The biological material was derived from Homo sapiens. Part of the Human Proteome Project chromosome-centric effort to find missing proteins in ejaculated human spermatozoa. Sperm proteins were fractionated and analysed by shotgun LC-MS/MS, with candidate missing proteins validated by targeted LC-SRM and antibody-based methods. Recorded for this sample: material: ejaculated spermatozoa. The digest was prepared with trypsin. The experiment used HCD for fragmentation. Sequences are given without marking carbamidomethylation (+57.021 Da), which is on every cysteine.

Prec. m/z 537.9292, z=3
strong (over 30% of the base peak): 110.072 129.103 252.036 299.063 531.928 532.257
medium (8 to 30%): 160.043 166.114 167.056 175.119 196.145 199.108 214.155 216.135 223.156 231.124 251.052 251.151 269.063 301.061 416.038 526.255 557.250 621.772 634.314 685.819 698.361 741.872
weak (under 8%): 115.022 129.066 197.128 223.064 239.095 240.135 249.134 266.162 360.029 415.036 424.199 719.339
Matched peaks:
110.072 → imm(H)
166.114 → y2++
175.119 → y1
214.155 → a2
424.199 → y6++
531.928 → precursor-H2O+++
532.257 → precursor-NH3+++
557.250 → y8++
621.772 → y9++
685.819 → y10++
719.339 → b11++
Ranking:
1) QIKEHEEEEERR: 99%
Modifications: none | Chemical formula: C65H106N22O26 | Calculated mass: 1610.7649 Da | Bonds covered: 6 of 11 | Neutral mass: 1610.766 Da